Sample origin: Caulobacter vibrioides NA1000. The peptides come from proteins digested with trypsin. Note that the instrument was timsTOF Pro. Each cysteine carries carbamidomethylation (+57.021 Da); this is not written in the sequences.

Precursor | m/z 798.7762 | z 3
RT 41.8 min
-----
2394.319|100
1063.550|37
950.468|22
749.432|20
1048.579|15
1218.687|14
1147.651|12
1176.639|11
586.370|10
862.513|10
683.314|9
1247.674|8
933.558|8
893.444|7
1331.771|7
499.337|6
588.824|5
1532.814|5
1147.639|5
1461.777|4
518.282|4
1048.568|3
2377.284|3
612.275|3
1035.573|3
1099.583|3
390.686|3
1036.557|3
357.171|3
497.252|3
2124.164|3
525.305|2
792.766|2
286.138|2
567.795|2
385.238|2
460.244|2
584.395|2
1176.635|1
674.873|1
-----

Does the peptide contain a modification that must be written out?
None.

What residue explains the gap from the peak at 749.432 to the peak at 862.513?
Gap of 113.081 observed, consistent with residue mass 113.084 for leucine or isoleucine (L/I).

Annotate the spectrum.
499.337 is y4 | 586.370 is y5 +S | 749.432 is y6 +Y | 862.513 is y7 +L | 933.558 is y8 +A | 1048.579 is y9 +D | 1147.651 is y10 +V | 1218.687 is y11 +A | 1331.771 is y12 +I | 2124.164 is y20 | 497.252 is b4 | 612.275 is b5 +D | 683.314 is b6 +A | 390.686 is b7^2+ +P | 893.444 is b8 +I | 950.468 is b9 +G | 1063.550 is b10 +L | 1176.639 is b11 +I | 588.824 is b11^2+ | 1247.674 is b12 +A | 1461.777 is b14 +VD | 1532.814 is b15 +A | 792.766 is p-H2O^3+ | 2394.319 is p | 286.138 is internal AVD

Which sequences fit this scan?
NRPEDAPIGLIAVDALYSPVKR
Probability correct: 99%
Competing matches: none